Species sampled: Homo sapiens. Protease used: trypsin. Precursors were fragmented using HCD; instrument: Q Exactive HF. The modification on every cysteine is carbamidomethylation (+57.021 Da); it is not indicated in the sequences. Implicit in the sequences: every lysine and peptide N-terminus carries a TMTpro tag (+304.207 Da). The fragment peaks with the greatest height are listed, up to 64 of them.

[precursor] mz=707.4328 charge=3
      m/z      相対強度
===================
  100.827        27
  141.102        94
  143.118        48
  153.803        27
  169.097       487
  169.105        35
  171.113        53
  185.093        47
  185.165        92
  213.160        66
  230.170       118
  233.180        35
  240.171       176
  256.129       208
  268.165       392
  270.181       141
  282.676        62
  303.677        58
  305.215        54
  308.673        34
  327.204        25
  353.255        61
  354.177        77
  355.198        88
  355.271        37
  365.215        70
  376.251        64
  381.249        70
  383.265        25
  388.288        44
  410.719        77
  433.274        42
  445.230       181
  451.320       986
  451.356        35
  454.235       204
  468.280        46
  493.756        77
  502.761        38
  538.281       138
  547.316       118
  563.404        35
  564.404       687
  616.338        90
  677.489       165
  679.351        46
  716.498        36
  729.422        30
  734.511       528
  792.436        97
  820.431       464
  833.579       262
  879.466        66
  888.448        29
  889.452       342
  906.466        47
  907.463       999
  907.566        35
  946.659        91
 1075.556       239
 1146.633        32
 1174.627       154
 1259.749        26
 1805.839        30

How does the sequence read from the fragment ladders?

Precursor neutral mass is 2119.277 Da (m/z 707.4328, charge state 3+).

y ladder as read from the C-terminus, with water plus a proton (19.018) as the base:
y1 451.320: +432.302 = K(+304.21)
y2 564.404: +113.084 = L/I
y3 677.489: +113.085 = L/I
y4 734.511: +57.022 = G
y5 833.579: +99.068 = V
y6 946.659: +113.080 = L/I
The whole peptide (MH+) lies 1173.62 above the last y ion, matching a gap that this step does not resolve

b-ion series, N-terminus onward, starting at 1.007 (a proton):
b1 376.251: +375.244 = A with the terminal +304.21
b2 433.274: +57.023 = G
b3 547.316: +114.042 = N
b5 820.431: +273.115 = a gap consistent with C(+57.02) + L/I, or S + W
b6 907.463: +87.032 = S
b8 1075.556: +168.093 = a gap consistent with A + P
b9 1174.627: +99.071 = V

Partial sequence: AGN{273.115}S{168.093}VLVGLLK. Leu and Ile weigh the same, so both are written L.

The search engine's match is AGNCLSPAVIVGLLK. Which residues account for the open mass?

273.115 = C[Carbamidomethyl]L (calculated 273.115)
168.093 = PA (calculated 168.090)
Total: 2119.268 Da calculated, 2119.277 Da from the precursor.

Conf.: 0.99
What each peak is:
* 907.463 = b6
* 451.320 = y1
* 564.404 = y2
* 734.511 = y4
* 169.097 = PA internal
* 820.431 = b5
* 268.165 = PAV internal
* 889.452 = b6-H2O
* 833.579 = y5
* 1075.556 = b8
* 256.129 = SPA internal
* 677.489 = y3
* 1174.627 = b9
* 270.181 = IVG internal
* 547.316 = b3
* 792.436 = a5
* 141.102 = PA-CO internal
* 185.165 = VI-CO internal
* 946.659 = y6
* 355.198 = SPAV internal
* 381.249 = PAVI internal
* 879.466 = a6
* 213.160 = VI internal
* 376.251 = b1
* 305.215 = whole tag
* 171.113 = AV internal
* 143.118 = AV-CO internal
* 185.093 = SP internal
* 433.274 = b2
* 716.498 = y4-H2O
* 1146.633 = a9
* 383.265 = AVIV internal